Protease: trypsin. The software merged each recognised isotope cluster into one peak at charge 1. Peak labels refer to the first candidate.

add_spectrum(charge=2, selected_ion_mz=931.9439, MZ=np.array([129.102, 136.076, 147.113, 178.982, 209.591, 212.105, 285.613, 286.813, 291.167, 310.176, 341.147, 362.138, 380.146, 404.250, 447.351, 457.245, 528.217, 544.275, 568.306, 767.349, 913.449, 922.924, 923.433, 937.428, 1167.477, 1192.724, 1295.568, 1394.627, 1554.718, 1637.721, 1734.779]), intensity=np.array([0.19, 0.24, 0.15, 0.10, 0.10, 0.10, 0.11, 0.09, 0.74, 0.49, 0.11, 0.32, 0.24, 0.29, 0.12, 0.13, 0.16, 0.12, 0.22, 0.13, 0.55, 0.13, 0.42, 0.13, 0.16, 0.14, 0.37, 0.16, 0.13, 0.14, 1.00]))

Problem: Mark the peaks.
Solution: 147.11 y1, 310.18 y2, 457.25 y3, 544.28 y4, 937.43 y7, 1167.48 y9, 1295.57 y10, 1394.63 y11, 1637.72 y13, 1734.78 y14, 568.31 b5, 129.10 y1-H2O, 922.92 p-H2O^2, 923.43 p-NH3^2, 341.15 internal PNE, 136.08 immonium Y

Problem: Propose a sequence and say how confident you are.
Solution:
1. KPNEVKDDEYTSFYK | 99%